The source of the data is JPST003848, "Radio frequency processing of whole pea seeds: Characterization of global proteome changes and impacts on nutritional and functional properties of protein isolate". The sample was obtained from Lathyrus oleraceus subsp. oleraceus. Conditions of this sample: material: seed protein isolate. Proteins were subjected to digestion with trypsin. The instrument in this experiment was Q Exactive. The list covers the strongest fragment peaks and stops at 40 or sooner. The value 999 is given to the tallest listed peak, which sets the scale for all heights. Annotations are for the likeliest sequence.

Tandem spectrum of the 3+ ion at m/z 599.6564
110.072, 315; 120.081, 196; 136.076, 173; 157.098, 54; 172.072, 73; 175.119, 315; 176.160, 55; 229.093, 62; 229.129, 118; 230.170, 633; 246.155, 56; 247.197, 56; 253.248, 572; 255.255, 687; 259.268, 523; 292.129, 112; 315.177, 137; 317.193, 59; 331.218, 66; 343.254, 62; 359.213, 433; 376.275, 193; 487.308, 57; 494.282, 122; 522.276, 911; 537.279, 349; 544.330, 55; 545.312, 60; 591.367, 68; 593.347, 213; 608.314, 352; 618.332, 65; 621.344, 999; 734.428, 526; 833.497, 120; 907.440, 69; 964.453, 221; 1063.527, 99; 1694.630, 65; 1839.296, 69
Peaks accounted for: 175.119 [y1] | 246.155 [y2] | 317.193 [y3] | 537.279 [y5] | 608.314 [y6] | 907.440 [y10] | 964.453 [y11] | 1063.527 [y12] | 359.213 [b1] | 522.276 [b2] | 621.344 [b3] | 734.428 [b4] | 833.497 [b5] | 229.129 [y2-NH3] | 331.218 [a1] | 494.282 [a2] | 593.347 [a3] | 157.098 [internal-VG] | 172.072 [internal-GN] | 229.093 [internal-GGN] | 292.129 [internal-AGY] | 136.076 [Y immonium] | 230.170 [intact tag]
Proposed peptides: {"[+229.1629]-EYVIVGGGNAAGYAAR": "confident"}
Theoretical neutral mass: 1795.9420 Da
Precursor mass error: +3.0 ppm
Intensity explained: 65%
Bonds covered: 11 of 15
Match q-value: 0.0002
From protein: monodehydroascorbate reductase (NADH) (KIW84_070820, A0A9D4ZSE2)
Residues: 56-71